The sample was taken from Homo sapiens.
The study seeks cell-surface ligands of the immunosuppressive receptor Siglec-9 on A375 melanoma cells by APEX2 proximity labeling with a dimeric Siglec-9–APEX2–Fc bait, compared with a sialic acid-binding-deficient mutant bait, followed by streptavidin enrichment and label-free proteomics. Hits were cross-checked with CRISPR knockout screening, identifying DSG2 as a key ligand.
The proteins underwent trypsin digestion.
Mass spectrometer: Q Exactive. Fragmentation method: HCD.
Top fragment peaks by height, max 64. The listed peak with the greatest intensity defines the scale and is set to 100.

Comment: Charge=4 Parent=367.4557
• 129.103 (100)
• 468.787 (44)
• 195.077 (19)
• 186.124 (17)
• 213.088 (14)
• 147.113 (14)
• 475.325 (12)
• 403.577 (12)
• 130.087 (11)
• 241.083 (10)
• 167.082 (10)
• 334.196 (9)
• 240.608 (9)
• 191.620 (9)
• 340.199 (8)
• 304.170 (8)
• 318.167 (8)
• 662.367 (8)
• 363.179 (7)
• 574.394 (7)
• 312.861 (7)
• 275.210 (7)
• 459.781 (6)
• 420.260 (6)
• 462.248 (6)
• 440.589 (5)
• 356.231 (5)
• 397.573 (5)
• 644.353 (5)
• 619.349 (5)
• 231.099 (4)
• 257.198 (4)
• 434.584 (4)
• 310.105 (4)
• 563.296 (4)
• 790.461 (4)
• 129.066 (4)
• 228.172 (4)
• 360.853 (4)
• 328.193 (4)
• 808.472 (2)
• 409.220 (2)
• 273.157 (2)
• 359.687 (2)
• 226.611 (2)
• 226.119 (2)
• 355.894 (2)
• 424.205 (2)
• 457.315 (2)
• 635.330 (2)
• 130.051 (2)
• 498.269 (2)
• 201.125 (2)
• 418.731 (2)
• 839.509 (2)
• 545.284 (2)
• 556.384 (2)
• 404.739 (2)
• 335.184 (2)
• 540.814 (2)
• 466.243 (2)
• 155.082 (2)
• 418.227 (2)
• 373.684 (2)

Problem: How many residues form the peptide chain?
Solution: 14 residues in total.

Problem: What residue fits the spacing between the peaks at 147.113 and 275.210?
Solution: The spacing comes out at 128.097. That corresponds to lysine (K), residue mass 128.095.

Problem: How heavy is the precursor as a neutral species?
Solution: Subtract 1.00728 from the m/z and multiply the result by 4: 1465.794 Da.

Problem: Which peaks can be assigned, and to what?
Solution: y1 +K (147.11), y2 +K (275.21), y4 +TV (475.33), y5 +V (574.39), y6 2+ +H (356.23), y8 +GA (839.51), y8 2+ (420.26), y9 2+ +P (468.79), y9 3+ (312.86), y12 3+ +SGK (403.58), y1-H2O (129.10), y1-NH3 (130.09), y2-H2O (257.20), y4-H2O (457.32), y5-H2O (556.38), y9-H2O 2+ (459.78), b2-H2O (241.08), a2 (231.10), internal PGA (226.12), internal SGK (273.16), internal GKPG (340.20), internal PGAH (363.18), internal AHVT (409.22), internal PGAHV (462.25), internal PGAHVT (563.30)

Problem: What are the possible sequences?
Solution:
1. EESGKPGAHVTVKK [0.99]